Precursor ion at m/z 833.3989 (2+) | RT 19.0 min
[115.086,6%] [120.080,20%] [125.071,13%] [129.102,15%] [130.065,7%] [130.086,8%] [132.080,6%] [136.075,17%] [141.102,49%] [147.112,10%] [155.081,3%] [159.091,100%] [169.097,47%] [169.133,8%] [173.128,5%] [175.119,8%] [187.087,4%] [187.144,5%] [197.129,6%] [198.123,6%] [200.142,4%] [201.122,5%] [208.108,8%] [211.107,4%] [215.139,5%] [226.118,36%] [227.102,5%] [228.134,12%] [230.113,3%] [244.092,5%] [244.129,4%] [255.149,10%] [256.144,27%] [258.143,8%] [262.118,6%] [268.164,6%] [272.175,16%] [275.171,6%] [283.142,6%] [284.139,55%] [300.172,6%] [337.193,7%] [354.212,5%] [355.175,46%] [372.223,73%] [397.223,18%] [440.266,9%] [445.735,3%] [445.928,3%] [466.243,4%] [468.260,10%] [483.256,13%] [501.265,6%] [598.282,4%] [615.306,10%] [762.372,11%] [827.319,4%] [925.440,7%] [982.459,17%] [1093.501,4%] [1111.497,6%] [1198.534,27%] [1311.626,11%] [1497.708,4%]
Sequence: APWLSEGYFNEPQK
Reliability: 0.99
Mods: none | Backbone bonds with an ion: 12 of 13 | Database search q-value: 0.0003 | Observed mass: 1664.783 Da | Stretches of unproven order: A1-P2
Labelled peaks:
120.08 → F immonium
129.10 → y1-18
130.09 → y1-17
136.08 → Y immonium
141.10 → a2
147.11 → y1
159.09 → W immonium
169.10 → b2
173.13 → internal LS-28
198.12 → internal PQ-28
201.12 → internal LS
226.12 → internal PQ
227.10 → internal EP
244.09 → internal NE
256.14 → internal PW-28
258.14 → y2-17
262.12 → internal FN
272.18 → internal WL-28
275.17 → y2
284.14 → internal PW
300.17 → internal WL
354.21 → y3-18
355.18 → b3
372.22 → y3
397.22 → internal PWL
440.27 → a4
468.26 → b4
483.26 → y4-18
501.27 → y4
598.28 → y5-17
615.31 → y5
762.37 → y6
925.44 → y7
982.46 → y8
1093.50 → y9-18
1111.50 → y9
1198.53 → y10
1311.63 → y11
1497.71 → y12

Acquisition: The protease here was trypsin. Acquired on Q Exactive with HCD.